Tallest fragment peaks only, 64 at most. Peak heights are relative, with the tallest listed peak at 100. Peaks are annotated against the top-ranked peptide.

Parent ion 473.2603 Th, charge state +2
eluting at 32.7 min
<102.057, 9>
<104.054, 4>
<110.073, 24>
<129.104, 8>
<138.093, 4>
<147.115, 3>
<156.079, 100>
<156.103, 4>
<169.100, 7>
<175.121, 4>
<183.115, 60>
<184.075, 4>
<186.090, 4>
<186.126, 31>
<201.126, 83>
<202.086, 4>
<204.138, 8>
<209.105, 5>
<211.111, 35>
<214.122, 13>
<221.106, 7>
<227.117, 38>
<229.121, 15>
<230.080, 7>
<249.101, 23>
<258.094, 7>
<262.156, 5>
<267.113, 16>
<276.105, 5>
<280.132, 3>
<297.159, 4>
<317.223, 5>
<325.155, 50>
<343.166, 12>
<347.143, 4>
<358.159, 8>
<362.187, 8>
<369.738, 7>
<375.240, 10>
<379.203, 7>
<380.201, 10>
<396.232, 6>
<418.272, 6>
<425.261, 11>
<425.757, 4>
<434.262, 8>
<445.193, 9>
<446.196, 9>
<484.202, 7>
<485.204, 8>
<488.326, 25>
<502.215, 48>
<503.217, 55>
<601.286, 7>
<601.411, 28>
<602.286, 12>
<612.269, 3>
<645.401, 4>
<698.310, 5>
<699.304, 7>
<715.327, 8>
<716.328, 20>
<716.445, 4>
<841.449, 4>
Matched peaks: 147.115 (y1 +K) | 204.138 (y2 +G) | 317.223 (y3 +I) | 418.272 (y4 +T) | 645.401 (y6 +NL) | 716.445 (y7 +A) | 230.080 (b2 +ND) | 129.104 (y1-H2O) | 186.126 (y2-H2O) | 201.126 (y4-NH3++) | 612.269 (b6-NH3) | 202.086 (a2)
Best hit: NDANLTIGK (0.90)
Modified residues: none | Elemental formula: C39H68N12O15 | Monoisotopic mass: 944.4927 Da | Precursor error: +14.1 ppm | Backbone bonds with an ion: 6 of 8 | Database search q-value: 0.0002 | Protein: Gamma-glutamyl phosphate reductase (proA, A0A7Z8D065) | Protein positions: 101-109 | Organism: Carnobacterium divergens | Precursor neutral mass: 944.506 Da | Residues whose order the peaks leave open: N1-D2, N4-L5

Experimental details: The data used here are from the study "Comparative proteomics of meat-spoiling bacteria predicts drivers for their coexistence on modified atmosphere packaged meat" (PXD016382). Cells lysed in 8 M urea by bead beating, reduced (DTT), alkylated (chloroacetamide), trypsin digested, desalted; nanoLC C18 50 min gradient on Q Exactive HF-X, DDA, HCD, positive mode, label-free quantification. The proteins had been digested by trypsin. Spectra were recorded on Q Exactive HF-X using HCD fragmentation.